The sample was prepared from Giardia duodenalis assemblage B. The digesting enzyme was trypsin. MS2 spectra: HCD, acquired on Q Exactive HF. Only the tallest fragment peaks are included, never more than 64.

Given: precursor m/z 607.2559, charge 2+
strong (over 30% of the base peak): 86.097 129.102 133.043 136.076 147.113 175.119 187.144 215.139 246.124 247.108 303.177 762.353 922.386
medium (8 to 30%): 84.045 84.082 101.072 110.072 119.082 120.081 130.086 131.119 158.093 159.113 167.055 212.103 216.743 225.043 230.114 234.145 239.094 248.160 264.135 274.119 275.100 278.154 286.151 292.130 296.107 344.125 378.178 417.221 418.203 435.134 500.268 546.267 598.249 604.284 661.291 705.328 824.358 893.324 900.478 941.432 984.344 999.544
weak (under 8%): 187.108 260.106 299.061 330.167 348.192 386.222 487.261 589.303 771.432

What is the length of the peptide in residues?
The peptide is 9 residues long.

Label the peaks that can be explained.
  84.045 immonium Q-NH3
  101.072 a1
  133.043 immonium C(cam)
  136.076 immonium Y
  158.093 y1-NH3
  175.119 y1
  264.135 a2
  274.119 b2-H2O
  275.100 b2-NH3
  286.151 y2-NH3
  292.130 b2
  303.177 y2
  418.203 y3
  435.134 b3-NH3
  598.249 prec-H2O²⁺
  604.284 y4
  705.328 y5
  762.353 y6
  893.324 b7-H2O
  922.386 y7

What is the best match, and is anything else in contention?
QYC[+57.0215]GTWDQR (confidence 0.99)

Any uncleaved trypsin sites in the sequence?
No site was missed.